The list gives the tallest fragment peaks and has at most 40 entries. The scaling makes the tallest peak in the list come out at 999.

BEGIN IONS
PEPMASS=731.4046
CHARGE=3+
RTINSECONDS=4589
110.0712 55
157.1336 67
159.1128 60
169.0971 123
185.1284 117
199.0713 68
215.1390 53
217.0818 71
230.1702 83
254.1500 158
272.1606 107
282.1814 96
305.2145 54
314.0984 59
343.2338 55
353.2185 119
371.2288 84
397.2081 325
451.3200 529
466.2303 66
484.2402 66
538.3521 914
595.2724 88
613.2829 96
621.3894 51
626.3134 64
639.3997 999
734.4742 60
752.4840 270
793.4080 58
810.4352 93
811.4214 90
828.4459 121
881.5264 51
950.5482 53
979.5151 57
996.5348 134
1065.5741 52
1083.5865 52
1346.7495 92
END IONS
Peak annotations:
- y1 +K[TMTpro], 451.3200
- y2 +S, 538.3521
- y3 +T, 639.3997
- y4 +L, 752.4840
- y5 +E, 881.5264
- y7 +DS, 1083.5865
- b2 +LA, 185.1284
- b3 +S, 272.1606
- b4 +V, 371.2288
- b8, 828.4459
- b10 +PA, 996.5348
- y3-H2O, 621.3894
- y4-H2O, 734.4742
- y6-H2O, 950.5482
- y7-H2O, 1065.5741
- y10-H2O, 1346.7495
- b3-H2O, 254.1500
- b4-H2O, 353.2185
- b8-H2O, 810.4352
- b8-NH3, 811.4214
- b10-NH3, 979.5151
- a2, 157.1336
- a4, 343.2338
- internal PA, 169.0971
- internal SE-H2O, 199.0713
- internal LT, 215.1390
- internal SE, 217.0818
- internal PAL, 282.1814
- internal PALD, 397.2081
- internal PALDS, 484.2402
- internal PALDSE, 613.2829
- whole tag, 305.2145
Top candidate: LASVLNTEPALDSELTSK[TMTpro] - 0.99
Precursor error: +0.5 ppm
Share of listed intensity explained: 91%
Bonds covered: 11 of 17
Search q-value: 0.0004
Observed mass: 2191.192 Da

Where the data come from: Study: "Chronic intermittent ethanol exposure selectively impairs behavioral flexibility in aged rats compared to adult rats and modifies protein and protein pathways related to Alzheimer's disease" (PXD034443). Source species: Rattus norvegicus. Recorded for this sample: material: hippocampus; time: young adult (8 weeks old at start); tmt mix: ethanol gavage and water gavage rats; fraction: 18. The proteins had been digested by trypsin. The peptides were measured on Q Exactive HF.